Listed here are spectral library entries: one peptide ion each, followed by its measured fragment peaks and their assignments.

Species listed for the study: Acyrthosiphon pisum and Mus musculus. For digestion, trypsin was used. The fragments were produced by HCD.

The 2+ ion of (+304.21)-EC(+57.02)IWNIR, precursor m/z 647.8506
(110.07 24)
(112.09 3) <Imm-R-NH3>
(115.09 2)
(120.08 8)
(136.08 11)
(143.12 2)
(158.09 3) <y(1)-NH3>
(159.09 10) <Imm-W>
(175.12 18) <y(1)>
(178.05 3)
(185.16 5)
(215.14 3)
(230.17 8)
(243.13 2)
(246.13 2)
(271.18 3) <y(2)-NH3>
(288.20 3) <y(2)>
(305.21 8) <whole tag>
(385.22 3) <y(3)-NH3>
(388.29 6)
(434.26 5) <b(1)>
(442.32 5)
(451.32 10)
(456.29 2)
(498.86 4)
(563.38 6)
(588.33 3) <y(4)>
(594.29 9) <b(2)>
(619.92 4)
(633.34 3)
(662.85 4)
(663.35 4)
(679.38 4) <a(3)>
(696.39 3)
(701.41 3) <y(5)>
(707.37 15) <b(3)>
(720.36 10)
(720.86 13)
(767.43 3)
(782.49 2)
(798.91 3)
(811.43 3)
(861.44 10) <y(6)>
(877.44 3)
(877.94 5)
(893.45 4) <b(4)>
(898.96 2)
(899.46 3)
(913.46 2)
(927.47 2)
(927.97 6)
(941.47 6)
(941.97 11)
(970.63 3)
(984.02 3)
(984.52 6)
(1007.49 7) <b(5)>
(1065.53 7)
(1083.72 2)
(1116.53 2)
(1122.55 18)
(1133.55 21)
(1139.57 100)
(1168.57 8)
Confidence in the match: secure

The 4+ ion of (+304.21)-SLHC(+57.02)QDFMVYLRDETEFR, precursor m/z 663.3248
(110.07 100) <Imm-H>
(112.09 3) <Imm-R-NH3>
(116.02 3)
(120.08 16) <Imm-F>
(136.08 9) <Imm-Y>
(155.09 2)
(158.09 4) <y(1)-NH3>
(175.12 16) <y(1)>
(178.06 5)
(263.10 3) <DF internal>
(289.10 3) <C(+57.02)Q internal>
(298.10 3) <HC(+57.02) internal>
(305.16 4) <y(2)-NH3>
(307.70 3)
(321.70 13) <b(3)++>
(322.19 30) <y(2)>
(330.21 5)
(356.21 4)
(374.24 3)
(387.72 9)
(392.25 25) <b(1)>
(401.71 6) <b(4)++>
(404.12 6) <C(+57.02)QD internal>
(410.23 3)
(451.32 4)
(465.74 3) <b(5)++>
(477.34 10) <a(2)>
(487.32 7) <b(2)-H2O>
(505.33 57) <b(2)>
(523.26 17) <b(6)++>
(552.28 6) <y(4)>
(582.79 5)
(596.79 9) <b(7)++>
(614.39 9) <a(3)>
(614.80 5) <y(9)++>
(642.39 18) <b(3)>
(659.07 2) <prec-NH3++++>
(659.32 2) <prec-NH3++++ iso1>
(681.32 10) <y(5)>
(694.35 3)
(715.99 5) <y(16)+++>
(716.32 7) <y(16)+++ iso1>
(729.86 11) <y(11)++>
(765.39 3)
(796.35 9) <y(6)>
(803.39 29) <y(12)++>
(821.49 3)
(832.39 4)
(860.90 19) <y(13)++>
(907.42 3)
(915.93 2) <y(14)-H2O++>
(916.42 10) <y(14)-NH3++>
(924.93 19) <y(14)++>
(935.42 6) <y(7)-NH3>
(954.47 4)
(996.44 5) <y(15)-NH3++>
(1004.95 32) <y(15)++>
(1048.51 6) <y(8)-NH3>
(1073.48 7) <y(16)++>
(1168.56 3)
(1211.57 10) <y(9)-NH3>
(1284.59 3)
(1310.64 5) <y(10)-NH3>
(1399.62 3)
Confidence in the match: secure

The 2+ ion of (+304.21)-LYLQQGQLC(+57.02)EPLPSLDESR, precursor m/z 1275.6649
(110.07 5)
(112.62 4)
(136.08 4) <Imm-Y>
(138.06 6)
(141.74 5)
(175.12 16) <y(1)>
(175.16 3)
(178.05 6)
(204.09 3)
(210.03 4)
(230.17 21)
(262.15 23) <y(2)>
(305.21 21) <whole tag>
(373.18 4) <y(3)-H2O>
(390.30 26) <a(1)>
(391.19 42) <y(3)>
(413.20 6) <PSLD internal>
(417.30 4)
(418.30 74) <b(1)>
(451.32 4)
(506.22 12) <y(4)>
(542.25 3) <PSLDE internal>
(553.37 12) <a(2)>
(580.36 4)
(581.36 70) <b(2)>
(619.31 7) <y(5)>
(666.45 10) <a(3)>
(694.45 53) <b(3)>
(706.34 8) <y(6)>
(711.47 8)
(743.36 5)
(785.38 4) <y(7)-H2O>
(786.36 13) <y(7)-NH3>
(794.51 8) <a(4)>
(803.39 89) <y(7)>
(822.51 48) <b(4)>
(839.53 8)
(916.47 6) <y(8)>
(922.57 6) <a(5)>
(950.56 29) <b(5)>
(995.52 4) <y(9)-H2O>
(996.50 6) <y(9)-NH3>
(1007.59 14) <b(6)>
(1013.53 100) <y(9)>
(1024.61 7)
(1107.65 7) <a(7)>
(1124.56 7) <y(10)-H2O>
(1135.64 28) <b(7)>
(1142.57 16) <y(10)>
(1248.73 18) <b(8)>
(1266.66 8) <prec-H2O++>
(1267.15 24) <prec-NH3++>
(1285.57 4) <y(11)-NH3>
(1302.60 30) <y(11)>
(1380.78 4)
(1408.76 12) <b(9)>
(1415.68 23) <y(12)>
(1509.81 3) <a(10)>
(1526.72 4) <y(13)-NH3>
(1537.80 17) <b(10)>
(1543.74 6) <y(13)>
(1600.77 29) <y(14)>
(1711.80 5) <y(15)-NH3>
(1728.82 6) <y(15)>
Confidence in the match: secure

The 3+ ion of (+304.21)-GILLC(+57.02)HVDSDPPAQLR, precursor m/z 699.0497
(110.07 44) <Imm-H>
(136.08 1)
(175.12 6) <y(1)>
(203.10 2)
(209.14 3) <HV-CO internal>
(212.14 2)
(230.17 1)
(237.13 2) <HV internal>
(256.13 1)
(270.10 1) <C(+57.02)H-CO internal>
(298.10 3) <C(+57.02)H internal>
(351.25 1)
(362.24 2) <b(1)>
(394.21 2) <PPAQ internal>
(397.17 1) <C(+57.02)HV internal>
(426.22 1)
(447.33 2) <a(2)>
(454.29 3)
(475.32 9) <b(2)>
(485.80 3)
(499.79 5) <b(6)++>
(507.29 1) <PPAQL internal>
(525.30 1)
(535.33 1)
(549.33 2) <b(7)++>
(554.22 2)
(560.41 1) <a(3)>
(567.32 1) <y(5)-NH3>
(584.35 4) <y(5)>
(588.40 20) <b(3)>
(606.84 4) <b(8)++>
(617.81 1) <y(11)++>
(621.37 3)
(663.39 2)
(664.38 7) <y(6)-NH3>
(673.49 1) <a(4)>
(681.40 100) <y(6)>
(701.49 22) <b(4)>
(707.87 7) <b(10)++>
(714.25 1)
(718.51 1)
(721.41 1)
(732.05 1)
(770.51 8)
(831.11 1)
(833.52 6) <a(5)>
(835.49 1)
(860.52 1)
(861.52 24) <b(5)>
(875.52 2)
(876.52 3)
(883.46 4) <y(8)>
(998.49 10) <y(9)>
(1097.56 6) <y(10)>
(1167.65 1)
(1222.66 2)
(1223.66 2)
(1234.61 2) <y(11)>
(1235.67 4)
(1238.68 2)
(1239.68 9)
(1240.68 13)
(1254.60 2)
(1394.65 1) <y(12)>
Confidence in the match: secure